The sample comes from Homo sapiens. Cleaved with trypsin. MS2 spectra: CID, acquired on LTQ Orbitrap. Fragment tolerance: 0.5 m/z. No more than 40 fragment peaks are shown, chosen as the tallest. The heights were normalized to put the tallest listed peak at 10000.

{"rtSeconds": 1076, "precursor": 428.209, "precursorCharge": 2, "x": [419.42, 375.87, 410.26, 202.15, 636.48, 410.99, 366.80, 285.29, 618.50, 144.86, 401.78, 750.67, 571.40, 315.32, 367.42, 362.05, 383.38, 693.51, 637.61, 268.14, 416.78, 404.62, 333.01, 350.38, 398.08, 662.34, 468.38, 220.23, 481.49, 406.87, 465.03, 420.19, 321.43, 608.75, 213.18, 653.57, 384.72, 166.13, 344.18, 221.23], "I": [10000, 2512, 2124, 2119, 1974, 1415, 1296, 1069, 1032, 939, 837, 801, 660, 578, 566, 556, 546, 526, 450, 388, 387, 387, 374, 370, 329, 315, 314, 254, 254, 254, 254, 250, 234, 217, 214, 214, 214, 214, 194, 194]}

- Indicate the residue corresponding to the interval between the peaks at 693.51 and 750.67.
  Subtraction gives 57.16, which matches the residue mass of glycine (G) (57.02).

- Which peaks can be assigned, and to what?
  y3-H2O 202.15
y3 220.23
b2 285.29
y4-H2O 315.32
b7(2+) 375.87
p-H2O(2+) 419.42
y6 571.40
b5-H2O 618.50
b5 636.48
b5 iso1 637.61
b6 693.51
b7 750.67

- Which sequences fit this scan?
  FHHTIGGS
Reliability: 95%
Could also be: none

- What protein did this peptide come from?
  Large ribosomal subunit protein eL15 (RPL15, P61313), residues 180 to 187.

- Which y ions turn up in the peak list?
  y3 and y6.